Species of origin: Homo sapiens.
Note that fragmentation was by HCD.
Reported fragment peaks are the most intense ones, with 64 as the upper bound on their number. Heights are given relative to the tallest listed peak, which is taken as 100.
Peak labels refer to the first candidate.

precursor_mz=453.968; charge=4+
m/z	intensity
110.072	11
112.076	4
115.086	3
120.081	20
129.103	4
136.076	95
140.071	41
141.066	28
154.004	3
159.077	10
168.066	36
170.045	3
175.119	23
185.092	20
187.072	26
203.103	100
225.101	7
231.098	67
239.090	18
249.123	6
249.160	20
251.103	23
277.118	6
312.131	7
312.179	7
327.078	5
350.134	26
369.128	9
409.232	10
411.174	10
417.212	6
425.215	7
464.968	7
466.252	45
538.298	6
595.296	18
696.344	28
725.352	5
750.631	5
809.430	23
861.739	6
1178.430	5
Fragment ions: y1 = 175.119, y2 = 312.179, y3 = 409.232, y4 = 466.252, y5 = 595.296, y6 = 696.344, y7 = 809.430, b2 = 231.098, a2 = 203.103, internal AD-CO = 159.077, internal AD = 187.072, internal SH = 225.101, internal SSH = 312.131, internal ADY = 350.134, internal LSSH = 425.215, H immonium = 110.072, Y immonium = 136.076
Sequence: TEADYLSSHLTEGPHR - almost certain, 99%
Mods: none | Matched intensity: 63% | Observed mass: 1811.843 Da | Residues the ladder does not order: T1-E2, A3-H9